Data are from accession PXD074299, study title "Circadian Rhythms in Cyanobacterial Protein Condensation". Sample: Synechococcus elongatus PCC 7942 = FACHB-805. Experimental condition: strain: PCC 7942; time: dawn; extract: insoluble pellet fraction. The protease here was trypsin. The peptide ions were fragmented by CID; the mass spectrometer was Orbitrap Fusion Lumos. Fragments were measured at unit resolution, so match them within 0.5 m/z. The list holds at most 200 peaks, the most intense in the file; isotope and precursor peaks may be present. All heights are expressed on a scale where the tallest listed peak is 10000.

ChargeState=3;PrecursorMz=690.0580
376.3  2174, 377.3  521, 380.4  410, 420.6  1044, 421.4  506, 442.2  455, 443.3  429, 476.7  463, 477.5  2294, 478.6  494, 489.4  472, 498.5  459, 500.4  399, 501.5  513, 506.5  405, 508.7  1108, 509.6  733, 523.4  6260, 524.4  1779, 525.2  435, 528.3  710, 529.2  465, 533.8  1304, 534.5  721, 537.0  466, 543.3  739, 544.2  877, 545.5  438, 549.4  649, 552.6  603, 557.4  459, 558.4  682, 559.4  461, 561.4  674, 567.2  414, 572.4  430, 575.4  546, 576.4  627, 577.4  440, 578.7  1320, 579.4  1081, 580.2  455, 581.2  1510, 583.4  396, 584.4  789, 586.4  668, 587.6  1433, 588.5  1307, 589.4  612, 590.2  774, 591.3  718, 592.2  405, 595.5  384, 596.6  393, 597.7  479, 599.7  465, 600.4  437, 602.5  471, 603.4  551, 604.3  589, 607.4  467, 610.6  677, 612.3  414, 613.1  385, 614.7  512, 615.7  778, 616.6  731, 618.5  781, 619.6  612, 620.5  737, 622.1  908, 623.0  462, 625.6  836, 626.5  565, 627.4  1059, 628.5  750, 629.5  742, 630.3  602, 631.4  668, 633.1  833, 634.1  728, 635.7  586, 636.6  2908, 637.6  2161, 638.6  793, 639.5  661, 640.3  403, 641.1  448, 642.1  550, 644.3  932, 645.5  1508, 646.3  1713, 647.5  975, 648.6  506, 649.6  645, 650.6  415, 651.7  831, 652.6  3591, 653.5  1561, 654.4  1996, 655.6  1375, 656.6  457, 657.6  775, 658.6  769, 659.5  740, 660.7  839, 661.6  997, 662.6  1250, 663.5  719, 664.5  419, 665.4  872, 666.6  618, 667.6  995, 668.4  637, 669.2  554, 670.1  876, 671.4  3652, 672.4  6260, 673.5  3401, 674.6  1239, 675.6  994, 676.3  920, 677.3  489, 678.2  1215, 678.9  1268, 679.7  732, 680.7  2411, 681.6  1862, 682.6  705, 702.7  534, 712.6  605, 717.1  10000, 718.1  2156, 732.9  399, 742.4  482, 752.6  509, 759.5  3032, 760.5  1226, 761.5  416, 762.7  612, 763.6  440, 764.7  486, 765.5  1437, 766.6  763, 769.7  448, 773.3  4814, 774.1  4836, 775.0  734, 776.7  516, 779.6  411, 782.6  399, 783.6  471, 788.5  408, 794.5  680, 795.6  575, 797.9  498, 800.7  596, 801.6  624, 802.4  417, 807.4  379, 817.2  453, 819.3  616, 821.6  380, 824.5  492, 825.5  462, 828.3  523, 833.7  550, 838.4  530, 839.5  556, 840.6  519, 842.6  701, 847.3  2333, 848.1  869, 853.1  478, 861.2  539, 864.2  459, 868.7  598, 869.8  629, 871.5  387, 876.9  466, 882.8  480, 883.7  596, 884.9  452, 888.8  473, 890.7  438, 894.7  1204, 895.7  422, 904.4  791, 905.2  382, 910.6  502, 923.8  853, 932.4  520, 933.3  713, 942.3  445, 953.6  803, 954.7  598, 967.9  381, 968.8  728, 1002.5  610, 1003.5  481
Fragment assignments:
| m/z | ion |
|---|---|
| 376.3 | y1 +K[TMT6plex] |
| 523.4 | y2 +F |
| 636.6 | y3 +I |
| 765.5 | y4 +E |
| 627.4 | b3 +[TMT6plex]-FLH |
| 652.6 | b9(2+) |
| 717.1 | b10(2+) +E |
| 773.3 | b11(2+) +I |
| 847.3 | b12(2+) +F |
| 524.4 | y2 M+1 |
| 766.6 | y4 M+1 |
First choice: [TMT6plex]-FLHFELSAEEIFK[TMT6plex] (prob. 98%)
Elemental formula: C94[13C]8H152N18[15N]2O25
Calculated mass: 2067.1447 Da
Precursor mass error: +3.6 ppm
Bonds covered: 5 of 12
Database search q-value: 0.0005
Protein match: Branched-chain-amino-acid aminotransferase (ilvE, Q31PG0)
Protein positions: 69-81
Residues the ladder does not order: F1-H3, F4-E9